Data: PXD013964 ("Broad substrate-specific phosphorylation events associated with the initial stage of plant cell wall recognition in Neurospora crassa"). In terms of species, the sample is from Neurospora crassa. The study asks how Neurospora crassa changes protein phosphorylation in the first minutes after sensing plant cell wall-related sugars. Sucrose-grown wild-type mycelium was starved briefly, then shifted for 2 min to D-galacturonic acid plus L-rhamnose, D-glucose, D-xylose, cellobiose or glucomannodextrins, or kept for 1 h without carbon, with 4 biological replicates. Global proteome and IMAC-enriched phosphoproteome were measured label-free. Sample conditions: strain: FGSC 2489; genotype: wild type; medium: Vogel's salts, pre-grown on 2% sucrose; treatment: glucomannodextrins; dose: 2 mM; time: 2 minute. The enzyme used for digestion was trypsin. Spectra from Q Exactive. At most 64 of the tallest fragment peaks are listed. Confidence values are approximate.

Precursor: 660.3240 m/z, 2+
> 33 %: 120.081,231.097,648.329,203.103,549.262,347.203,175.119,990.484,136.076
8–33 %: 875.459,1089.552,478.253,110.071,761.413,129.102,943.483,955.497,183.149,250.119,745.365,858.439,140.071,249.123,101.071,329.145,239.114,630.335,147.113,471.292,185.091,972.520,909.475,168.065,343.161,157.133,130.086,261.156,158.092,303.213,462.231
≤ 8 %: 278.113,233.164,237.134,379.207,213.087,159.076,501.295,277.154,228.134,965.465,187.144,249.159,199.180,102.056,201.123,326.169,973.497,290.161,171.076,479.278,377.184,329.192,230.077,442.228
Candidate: TEVDNLVSDATR
ID confidence: 0.99
Modified residues: none | Molecular formula: C53H90N16O23 | Cleavages seen: 9 of 11 | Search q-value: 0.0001 | From protein: Syntaxin 2 (syn-2, Q1K7J3) | Protein's organism: Neurospora crassa | Precursor neutral mass: 1318.633 Da
Matched peaks: 175.119 = y1+ +R, 347.203 = y3+ +AT, 462.231 = y4+ +D, 549.262 = y5+ +S, 648.329 = y6+ +V, 761.413 = y7+ +L, 875.459 = y8+ +N, 990.484 = y9+ +D, 1089.552 = y10+ +V, 231.097 = b2+ +TE, 158.092 = y1-NH3+, 329.192 = y3-H2O+, 213.087 = b2-H2O+, 203.103 = a2+, 228.134 = internal-NL, 230.077 = internal-DN, 329.145 = internal-VDN, 343.161 = internal-DNL, 442.228 = internal-VDNL, 102.056 = immonium E